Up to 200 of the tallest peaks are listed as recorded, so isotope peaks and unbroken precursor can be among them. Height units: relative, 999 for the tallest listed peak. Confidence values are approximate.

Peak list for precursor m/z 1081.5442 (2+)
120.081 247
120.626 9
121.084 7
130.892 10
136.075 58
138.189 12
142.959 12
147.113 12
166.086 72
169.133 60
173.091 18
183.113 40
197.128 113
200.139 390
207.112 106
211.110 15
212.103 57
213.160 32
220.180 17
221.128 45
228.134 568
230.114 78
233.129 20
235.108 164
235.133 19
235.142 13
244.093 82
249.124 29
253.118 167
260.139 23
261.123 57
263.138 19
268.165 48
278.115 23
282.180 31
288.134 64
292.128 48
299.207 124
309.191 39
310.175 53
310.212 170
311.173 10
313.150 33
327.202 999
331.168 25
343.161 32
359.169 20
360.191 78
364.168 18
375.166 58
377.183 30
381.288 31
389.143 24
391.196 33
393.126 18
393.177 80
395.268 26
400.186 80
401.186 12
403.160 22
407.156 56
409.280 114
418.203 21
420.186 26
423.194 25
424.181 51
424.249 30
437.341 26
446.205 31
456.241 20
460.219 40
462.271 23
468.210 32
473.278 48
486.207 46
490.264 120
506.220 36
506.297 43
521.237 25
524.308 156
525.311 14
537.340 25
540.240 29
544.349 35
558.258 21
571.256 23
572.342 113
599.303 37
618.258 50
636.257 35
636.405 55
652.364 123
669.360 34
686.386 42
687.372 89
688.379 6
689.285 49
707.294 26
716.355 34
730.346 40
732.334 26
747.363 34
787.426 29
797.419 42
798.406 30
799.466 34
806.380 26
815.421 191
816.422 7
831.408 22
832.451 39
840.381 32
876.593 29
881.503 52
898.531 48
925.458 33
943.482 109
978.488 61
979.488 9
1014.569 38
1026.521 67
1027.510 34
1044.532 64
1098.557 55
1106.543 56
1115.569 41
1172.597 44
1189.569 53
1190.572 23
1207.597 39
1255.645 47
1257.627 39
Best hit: NLVYPVLVDQYQTAGTFSF
Estimated probability: 99%
Modified residues: none
Chemical formula: C102H148N22O30
Order not shown by the fragments: N1-L2, P5-V6, D9-Q12, T13-A14, G15-T16
Interpreted peaks: 166.09: y1, 253.12: y2, 400.19: y3, 558.26: y5, 730.35: y7, 228.13: b2, 327.20: b3, 490.26: b4, 686.39: b6, 799.47: b7, 898.53: b8, 235.11: y2-H2O, 540.24: y5-H2O, 840.38: y8-H2O, 211.11: b2-NH3, 309.19: b3-H2O, 310.18: b3-NH3, 669.36: b6-NH3, 200.14: a2, 299.21: a3, 462.27: a4, 169.13: int. PV-CO, 173.09: int. TA, 197.13: int. PV, 212.10: int. QT-H2O, 213.16: int. LV, 221.13: int. TF-CO, 230.11: int. QT, 233.13: int. YP-CO, 235.14: int. VY-CO, 244.09: int. DQ, 249.12: int. TF, 261.12: int. YP, 263.14: int. VY, 292.13: int. QY, 310.21: int. PVL, 343.16: int. VDQ, 360.19: int. VYP, 375.17: int. YQT-H2O, 377.18: int. AGTF, 393.18: int. YQT, 407.16: int. DQY, 409.28: int. PVLV, 420.19: int. QYQ, 473.28: int. LVYP, 521.24: int. QYQT, 524.31: int. PVLVD, 652.36: int. PVLVDQ, 120.08: imm. F, 136.08: imm. Y, 121.08: imm. F M+1, 401.19: y3 M+1, 525.31: int. PVLVD M+1

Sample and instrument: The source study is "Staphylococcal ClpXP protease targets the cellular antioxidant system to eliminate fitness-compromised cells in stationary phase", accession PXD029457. Derived from Staphylococcus aureus. Proteins were digested with trypsin. Instrument for these spectra: Orbitrap Fusion Lumos.